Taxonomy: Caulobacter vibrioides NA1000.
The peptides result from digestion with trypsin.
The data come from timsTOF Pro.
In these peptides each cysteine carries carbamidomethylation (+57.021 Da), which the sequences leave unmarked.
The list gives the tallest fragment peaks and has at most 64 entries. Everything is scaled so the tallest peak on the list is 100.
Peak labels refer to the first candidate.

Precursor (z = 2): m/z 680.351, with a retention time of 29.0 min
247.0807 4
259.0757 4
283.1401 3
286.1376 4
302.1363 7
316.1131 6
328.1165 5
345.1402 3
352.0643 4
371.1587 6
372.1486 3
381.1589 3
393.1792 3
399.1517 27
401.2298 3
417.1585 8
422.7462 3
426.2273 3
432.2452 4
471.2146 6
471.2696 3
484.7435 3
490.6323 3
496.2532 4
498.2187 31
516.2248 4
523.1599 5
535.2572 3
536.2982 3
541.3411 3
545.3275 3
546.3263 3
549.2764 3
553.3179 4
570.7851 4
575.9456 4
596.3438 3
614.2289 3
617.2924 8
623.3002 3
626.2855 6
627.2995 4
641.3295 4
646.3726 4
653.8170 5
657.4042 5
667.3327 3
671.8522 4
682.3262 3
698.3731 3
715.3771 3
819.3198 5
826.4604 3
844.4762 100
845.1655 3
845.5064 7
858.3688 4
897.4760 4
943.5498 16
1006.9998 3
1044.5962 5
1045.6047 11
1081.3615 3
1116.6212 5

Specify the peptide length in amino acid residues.
13 residues long.

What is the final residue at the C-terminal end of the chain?
Lysine, K.

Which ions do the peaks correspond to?
432.2452 -> y4, 545.3275 -> y5, 646.3726 -> y6, 844.4762 -> y8, 422.7462 -> y8^2+, 943.5498 -> y9, 1044.5962 -> y10, 316.1131 -> b3, 417.1585 -> b4, 516.2248 -> b5, 826.4604 -> y8-H2O, 399.1517 -> b4-H2O, 498.2187 -> b5-H2O, 671.8522 -> p-NH3^2+, 286.1376 -> int GVE, 302.1363 -> int EAT

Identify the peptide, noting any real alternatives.
  DEATVPTTIGVEK: 99%

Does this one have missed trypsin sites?
No missed sites.